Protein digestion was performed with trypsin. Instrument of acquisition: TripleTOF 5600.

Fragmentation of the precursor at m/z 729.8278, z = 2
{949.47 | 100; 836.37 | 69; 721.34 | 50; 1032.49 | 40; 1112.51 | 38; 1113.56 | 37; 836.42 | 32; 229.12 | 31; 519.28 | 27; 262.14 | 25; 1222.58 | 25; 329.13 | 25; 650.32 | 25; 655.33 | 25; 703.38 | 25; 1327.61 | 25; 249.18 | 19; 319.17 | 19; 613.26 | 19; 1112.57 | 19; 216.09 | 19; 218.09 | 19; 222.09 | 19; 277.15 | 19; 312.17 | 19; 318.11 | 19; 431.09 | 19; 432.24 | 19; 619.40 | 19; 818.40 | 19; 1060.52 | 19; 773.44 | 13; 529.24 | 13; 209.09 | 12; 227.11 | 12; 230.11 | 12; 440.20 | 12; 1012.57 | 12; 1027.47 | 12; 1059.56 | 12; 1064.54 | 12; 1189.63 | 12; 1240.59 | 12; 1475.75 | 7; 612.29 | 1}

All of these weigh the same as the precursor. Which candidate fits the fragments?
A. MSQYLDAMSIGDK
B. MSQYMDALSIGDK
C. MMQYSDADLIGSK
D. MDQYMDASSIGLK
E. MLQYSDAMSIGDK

A - MSQYLDAMSIGDK. b and y ions that find a matching peak: 11 for A, 8 for B, 1 for C, 1 for D and 8 for E.

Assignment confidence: probable, 90%
Peak annotations: 262.14 y2, 318.11 int. DAM, 319.17 y3, 329.13 b3-H2O, 432.24 y4, 519.28 y5, 612.29 y11-NH3++, 650.32 y6, 721.34 y7, 836.37 y8, 949.47 y9, 1112.51 y10, 1222.58 y11-H2O, 1240.59 y11, 1327.61 y12